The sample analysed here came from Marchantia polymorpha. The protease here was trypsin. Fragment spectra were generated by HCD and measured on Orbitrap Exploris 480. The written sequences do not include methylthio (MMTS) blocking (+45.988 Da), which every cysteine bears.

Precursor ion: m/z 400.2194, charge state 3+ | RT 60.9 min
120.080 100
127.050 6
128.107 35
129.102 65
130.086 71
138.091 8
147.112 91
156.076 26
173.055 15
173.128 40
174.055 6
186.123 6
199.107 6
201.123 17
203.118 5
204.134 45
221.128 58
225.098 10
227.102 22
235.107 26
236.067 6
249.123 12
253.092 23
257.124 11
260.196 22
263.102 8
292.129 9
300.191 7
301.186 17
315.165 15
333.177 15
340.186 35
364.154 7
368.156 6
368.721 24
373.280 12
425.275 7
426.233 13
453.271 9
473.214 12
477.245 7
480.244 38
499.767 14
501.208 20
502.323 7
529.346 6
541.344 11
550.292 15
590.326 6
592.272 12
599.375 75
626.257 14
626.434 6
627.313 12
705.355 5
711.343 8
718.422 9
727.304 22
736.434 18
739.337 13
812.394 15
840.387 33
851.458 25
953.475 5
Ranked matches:
1) VTFDHPELIK (99%)
Mods: none
Precursor error: -2.5 ppm
Share of listed intensity explained: 65%
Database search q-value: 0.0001
Precursor neutral mass: 1197.636 Da
Fragment ions: 120.080 imm. F | 147.112 y(1) | 599.375 y(5) | 130.086 y(1)-NH3 | 129.102 y(1)-H2O | 221.128 int TF-CO | 173.128 a(2) | 340.186 int PEL | 235.107 int FD-CO | 851.458 y(7) | 368.721 y(6)^2 | 253.092 int DH | 260.196 y(2) | 227.102 int PE | 501.208 int TFDH | 736.434 y(6) | 201.123 b(2) | 550.292 y(9)^2 | 499.767 y(8)^2 | 426.233 y(7)^2 | 373.280 y(3) | 249.123 int TF | 225.098 int DH-CO | 718.422 y(6)-H2O | 453.271 int PELI | 263.102 int FD | 502.323 y(4) | 300.191 y(5)^2 | 477.245 int HPEL | 199.107 int PE-CO